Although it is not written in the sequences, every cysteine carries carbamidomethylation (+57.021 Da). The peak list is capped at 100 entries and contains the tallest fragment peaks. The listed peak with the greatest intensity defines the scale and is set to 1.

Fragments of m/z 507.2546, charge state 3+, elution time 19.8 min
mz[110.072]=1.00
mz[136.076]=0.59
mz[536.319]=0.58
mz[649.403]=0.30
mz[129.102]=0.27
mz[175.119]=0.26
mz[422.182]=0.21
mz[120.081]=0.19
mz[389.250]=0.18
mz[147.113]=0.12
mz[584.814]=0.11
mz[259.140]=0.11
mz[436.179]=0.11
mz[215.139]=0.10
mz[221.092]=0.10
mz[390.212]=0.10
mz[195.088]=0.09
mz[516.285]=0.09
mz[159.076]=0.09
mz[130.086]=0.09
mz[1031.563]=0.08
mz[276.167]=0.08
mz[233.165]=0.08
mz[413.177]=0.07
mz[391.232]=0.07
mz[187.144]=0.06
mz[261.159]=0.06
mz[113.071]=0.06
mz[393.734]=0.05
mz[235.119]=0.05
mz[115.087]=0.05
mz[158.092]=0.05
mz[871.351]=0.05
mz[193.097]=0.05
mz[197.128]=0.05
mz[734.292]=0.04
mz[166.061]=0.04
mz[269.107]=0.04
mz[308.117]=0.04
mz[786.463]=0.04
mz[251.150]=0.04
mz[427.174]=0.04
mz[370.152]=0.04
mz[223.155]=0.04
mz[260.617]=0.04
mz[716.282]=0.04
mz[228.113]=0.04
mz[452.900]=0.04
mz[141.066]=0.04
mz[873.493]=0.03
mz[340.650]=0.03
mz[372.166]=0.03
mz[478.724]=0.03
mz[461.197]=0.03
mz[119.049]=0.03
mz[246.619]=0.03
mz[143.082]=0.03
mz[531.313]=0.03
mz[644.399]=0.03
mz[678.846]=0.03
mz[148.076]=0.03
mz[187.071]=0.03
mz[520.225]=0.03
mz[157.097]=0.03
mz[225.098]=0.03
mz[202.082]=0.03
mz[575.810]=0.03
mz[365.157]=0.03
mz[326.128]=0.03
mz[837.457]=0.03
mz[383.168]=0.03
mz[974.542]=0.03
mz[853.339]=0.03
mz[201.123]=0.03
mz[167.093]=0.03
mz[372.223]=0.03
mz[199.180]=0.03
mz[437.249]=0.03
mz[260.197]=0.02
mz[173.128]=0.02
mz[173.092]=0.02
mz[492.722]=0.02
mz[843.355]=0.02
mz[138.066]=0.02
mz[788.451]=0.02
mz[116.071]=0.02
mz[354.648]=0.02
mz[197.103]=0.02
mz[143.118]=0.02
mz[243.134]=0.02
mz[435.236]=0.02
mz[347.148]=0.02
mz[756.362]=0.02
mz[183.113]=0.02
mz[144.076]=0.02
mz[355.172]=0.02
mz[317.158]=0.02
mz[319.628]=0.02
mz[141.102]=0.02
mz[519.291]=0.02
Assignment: YGMHGTSHLFITR
ID confidence: almost certain
Lower-ranked matches: none in contention
Modifications: none | Molecular formula: C68H102N20O18S | Calculated monoisotopic mass: 1518.7402 Da | Explained intensity: 71% | Backbone bonds with an ion: 12 of 12 | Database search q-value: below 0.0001 | Protein: Acetate kinase (ackA, B6EI59) | Observed mass: 1518.742 Da
Fragment assignments:
mz,ion
110.072,Imm-H
120.081,Imm-F
136.076,Imm-Y
141.066,internal-GT-H2O
158.092,y1-NH3
159.076,internal-GT
167.093,internal-HG-CO
175.119,y1
187.144,internal-IT-CO
193.097,a2
195.088,internal-HG
197.103,internal-SH-CO
197.128,internal-IT-H2O
215.139,internal-IT
221.092,b2
223.155,internal-HL-CO
225.098,internal-SH
233.165,internal-LF-CO
251.150,internal-HL
259.140,y2-NH3
261.159,internal-LF
269.107,internal-MH
276.167,y2
326.128,internal-GMH
372.223,y3-NH3
383.168,internal-HGTS
389.250,y3
390.212,y10 3+
393.734,y6 2+
427.174,b8-H2O 2+
436.179,b8 2+
437.249,y7 2+
452.900,y12 3+
492.722,b9 2+
516.285,y9 2+
519.291,y4-NH3
536.319,y4
575.810,y10-H2O 2+
584.814,y10 2+
649.403,y5
678.846,y12 2+
716.282,b7-H2O
734.292,b7
786.463,y6
843.355,a8
853.339,b8-H2O
871.351,b8
873.493,y7
974.542,y8
1031.563,y9

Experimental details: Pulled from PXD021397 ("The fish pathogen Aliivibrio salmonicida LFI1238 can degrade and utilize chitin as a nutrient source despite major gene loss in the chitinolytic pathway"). Material from Aliivibrio salmonicida LFI1238 was analysed. Sample conditions: strain: LFI1238; medium: minimal medium with 1% beta-chitin as sole carbon source; time: mid-exponential phase. The proteins were cleaved with trypsin. Instrument used: Q Exactive. Fragmentation used: HCD.